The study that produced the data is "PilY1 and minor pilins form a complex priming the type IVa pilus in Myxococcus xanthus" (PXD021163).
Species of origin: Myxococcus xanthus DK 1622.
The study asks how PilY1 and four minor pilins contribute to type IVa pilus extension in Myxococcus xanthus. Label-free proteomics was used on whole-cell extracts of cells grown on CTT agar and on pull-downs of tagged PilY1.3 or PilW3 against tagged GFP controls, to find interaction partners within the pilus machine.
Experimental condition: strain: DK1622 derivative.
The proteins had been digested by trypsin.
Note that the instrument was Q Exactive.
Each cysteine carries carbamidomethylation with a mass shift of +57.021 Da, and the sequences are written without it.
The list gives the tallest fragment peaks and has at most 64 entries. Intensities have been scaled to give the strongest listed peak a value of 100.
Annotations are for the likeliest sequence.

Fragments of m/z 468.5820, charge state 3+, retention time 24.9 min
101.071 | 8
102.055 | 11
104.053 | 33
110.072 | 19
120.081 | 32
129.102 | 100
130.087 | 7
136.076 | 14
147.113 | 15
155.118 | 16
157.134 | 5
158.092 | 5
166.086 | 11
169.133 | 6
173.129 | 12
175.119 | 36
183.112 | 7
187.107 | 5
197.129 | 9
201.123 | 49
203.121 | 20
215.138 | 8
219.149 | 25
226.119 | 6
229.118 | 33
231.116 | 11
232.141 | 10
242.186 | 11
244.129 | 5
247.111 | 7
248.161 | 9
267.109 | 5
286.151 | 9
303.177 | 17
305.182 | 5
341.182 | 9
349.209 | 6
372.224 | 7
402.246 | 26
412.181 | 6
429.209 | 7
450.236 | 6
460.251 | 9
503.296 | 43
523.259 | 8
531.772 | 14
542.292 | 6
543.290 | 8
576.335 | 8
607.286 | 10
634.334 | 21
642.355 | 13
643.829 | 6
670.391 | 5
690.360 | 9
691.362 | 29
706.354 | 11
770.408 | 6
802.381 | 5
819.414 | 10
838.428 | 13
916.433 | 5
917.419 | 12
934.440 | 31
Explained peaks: y1 = 175.119 | y2 = 303.177 | y3 = 402.246 | y4 = 503.296 | y5 = 634.334 | y7 = 819.414 | y8 = 934.440 | y9 2+ = 531.772 | b2 = 229.118 | b7 = 770.408 | y1-NH3 = 158.092 | y2-NH3 = 286.151 | y7-NH3 = 802.381 | y8-H2O = 916.433 | y8-NH3 = 917.419 | y9-NH3 2+ = 523.259 | y11-H2O 2+ = 643.829 | a2 = 201.123 | int IK = 242.186 | int KD = 244.129 | int KDGQ = 429.209 | Imm-Q = 101.071 | Imm-E = 102.055 | Imm-M = 104.053
ID: VEIKDGQMTVQR (0.99)
PTMs: none; Chemical formula: C58H102N18O20S; Theoretical neutral mass: 1402.7238 Da; Matched intensity: 44%; Bond coverage: 9 of 11; From protein: Large ribosomal subunit protein uL6 (rplF, Q1D760); Species: Myxococcus xanthus; Neutral mass: 1402.724 Da